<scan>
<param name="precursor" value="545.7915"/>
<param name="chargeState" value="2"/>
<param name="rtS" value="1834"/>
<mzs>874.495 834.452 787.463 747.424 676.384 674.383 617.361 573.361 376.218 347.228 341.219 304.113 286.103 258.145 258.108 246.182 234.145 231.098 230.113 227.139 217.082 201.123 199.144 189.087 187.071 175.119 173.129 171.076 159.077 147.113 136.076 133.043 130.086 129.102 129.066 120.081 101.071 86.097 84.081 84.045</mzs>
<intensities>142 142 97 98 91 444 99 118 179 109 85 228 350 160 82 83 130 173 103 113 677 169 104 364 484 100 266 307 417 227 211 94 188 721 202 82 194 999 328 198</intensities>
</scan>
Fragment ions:
ion	m/z
y1+ +K	147.11
y3+ +TQ	376.22
y6+ +AGL	617.36
y7+ +G	674.38
y8+ +L	787.46
y9+ +S	874.50
b2+ +TD	217.08
b3+ +S	304.11
y1-H2O+	129.10
y1-NH3+	130.09
y2-NH3+	258.15
b3-H2O+	286.10
a2+	189.09
GA internal	129.07
SL-CO internal	173.13
SL internal	201.12
TQ internal	230.11
imm(Q-NH3)	84.05
imm(K-NH3)	84.08
imm(L/I)	86.10
imm(Q)	101.07
Rank 1: TDSLGAGLTQK
Match probability: 0.99
Modifications: none
Explained intensity: 68%
Precursor neutral mass: 1089.568 Da
Order not shown by the fragments: T1-D2, A6-L8, T9-Q10

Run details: Protein digestion was performed with trypsin. Spectra from Q Exactive.